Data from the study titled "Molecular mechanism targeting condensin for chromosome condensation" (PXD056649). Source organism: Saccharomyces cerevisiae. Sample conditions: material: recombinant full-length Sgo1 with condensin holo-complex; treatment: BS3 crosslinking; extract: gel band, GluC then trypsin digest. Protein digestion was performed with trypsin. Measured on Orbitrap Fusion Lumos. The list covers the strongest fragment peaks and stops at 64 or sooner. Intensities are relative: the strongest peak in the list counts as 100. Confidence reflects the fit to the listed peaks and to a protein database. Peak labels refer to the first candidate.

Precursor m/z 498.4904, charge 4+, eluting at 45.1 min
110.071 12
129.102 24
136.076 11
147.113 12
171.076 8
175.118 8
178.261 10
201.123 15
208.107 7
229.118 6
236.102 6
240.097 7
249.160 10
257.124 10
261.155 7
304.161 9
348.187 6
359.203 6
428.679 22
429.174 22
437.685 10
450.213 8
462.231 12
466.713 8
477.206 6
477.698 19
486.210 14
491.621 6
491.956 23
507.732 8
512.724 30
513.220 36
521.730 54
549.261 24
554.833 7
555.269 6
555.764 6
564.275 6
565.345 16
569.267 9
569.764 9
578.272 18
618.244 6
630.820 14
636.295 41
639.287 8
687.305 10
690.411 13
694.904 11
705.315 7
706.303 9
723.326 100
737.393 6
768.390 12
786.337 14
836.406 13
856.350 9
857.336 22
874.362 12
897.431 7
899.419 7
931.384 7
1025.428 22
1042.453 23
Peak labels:
immonium H 110.071
y1-H2O 129.102
y1 147.113
internal IS 201.123
b2-NH3 240.097
b2 257.124
y2 261.155
y3 348.187
b7-H2O++ 428.679
b7-NH3++ 429.174
b7++ 437.685
y4 462.231
b8-H2O++ 477.206
b8-NH3++ 477.698
b8++ 486.210
b9-H2O++ 512.724
b9-NH3++ 513.220
b9++ 521.730
y5 549.261
b10-H2O++ 569.267
b10-NH3++ 569.764
b10++ 578.272
internal PHHMD 618.244
y6 636.295
y7-H2O 705.315
y7-NH3 706.303
y7 723.326
y8 836.406
b7-H2O 856.350
b7-NH3 857.336
b7 874.362
b9-NH3 1025.428
b9 1042.453
Best hit: QQPHHMDPAIISSSNSNK
Probability correct: 0.99
PTMs: none; Molecular formula: C82H131N27O29S; Theoretical neutral mass: 1989.9327 Da; Mass error: -0.1 ppm; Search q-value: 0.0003; Organism: Saccharomyces cerevisiae; Order not fixed by the main ion series: P3-D7